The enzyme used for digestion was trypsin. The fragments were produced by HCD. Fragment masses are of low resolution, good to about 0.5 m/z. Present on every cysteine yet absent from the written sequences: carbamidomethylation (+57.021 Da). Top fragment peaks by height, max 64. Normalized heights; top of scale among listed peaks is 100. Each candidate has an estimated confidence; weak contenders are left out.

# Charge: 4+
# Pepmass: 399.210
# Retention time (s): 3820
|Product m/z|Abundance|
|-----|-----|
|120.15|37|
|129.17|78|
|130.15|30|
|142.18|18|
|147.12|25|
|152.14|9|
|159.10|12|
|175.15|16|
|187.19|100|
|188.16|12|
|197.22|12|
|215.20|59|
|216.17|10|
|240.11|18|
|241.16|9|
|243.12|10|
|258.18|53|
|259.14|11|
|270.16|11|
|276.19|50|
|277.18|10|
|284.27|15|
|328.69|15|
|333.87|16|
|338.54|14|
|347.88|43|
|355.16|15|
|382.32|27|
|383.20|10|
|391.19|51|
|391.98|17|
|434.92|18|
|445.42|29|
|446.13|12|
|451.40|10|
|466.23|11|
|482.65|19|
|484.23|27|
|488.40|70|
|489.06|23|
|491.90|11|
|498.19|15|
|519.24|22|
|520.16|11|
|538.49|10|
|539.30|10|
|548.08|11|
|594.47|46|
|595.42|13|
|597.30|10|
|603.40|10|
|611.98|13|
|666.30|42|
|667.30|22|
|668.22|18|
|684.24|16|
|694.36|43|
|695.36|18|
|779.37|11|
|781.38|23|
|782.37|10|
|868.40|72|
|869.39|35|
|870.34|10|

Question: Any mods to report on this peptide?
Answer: Modifications to report: none.

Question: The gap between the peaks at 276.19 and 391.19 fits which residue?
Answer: The difference is 115.00, which corresponds to aspartate (D), residue mass 115.03.

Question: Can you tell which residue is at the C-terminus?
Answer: Lysine, i.e. K.

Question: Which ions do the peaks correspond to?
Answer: 147.12 is y1, 276.19 is y2, 391.19 is y3, 519.24 is y4, 666.30 is y5, 333.87 is y5(2+), 779.37 is y6, 548.08 is y8(2+), 611.98 is y9(2+), 243.12 is b2, 538.49 is b8(2+), 129.17 is y1-H2O, 258.18 is y2-H2O, 215.20 is a2, 120.15 is imm. F, 159.10 is imm. W, 667.30 is y5 M+1

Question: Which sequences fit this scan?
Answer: LEEKEWLFKDEK [0.99]

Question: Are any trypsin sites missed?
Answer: 2 (after K4 and K9).

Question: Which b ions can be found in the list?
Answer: b2 and b8.

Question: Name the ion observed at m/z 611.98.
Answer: The signal at m/z 611.98 corresponds to y9(2+), namely the last 9 residues (KEWLFKDEK), charge 2+.

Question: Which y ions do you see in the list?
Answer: y1, y2, y3, y4, y5, y6, y8 and y9.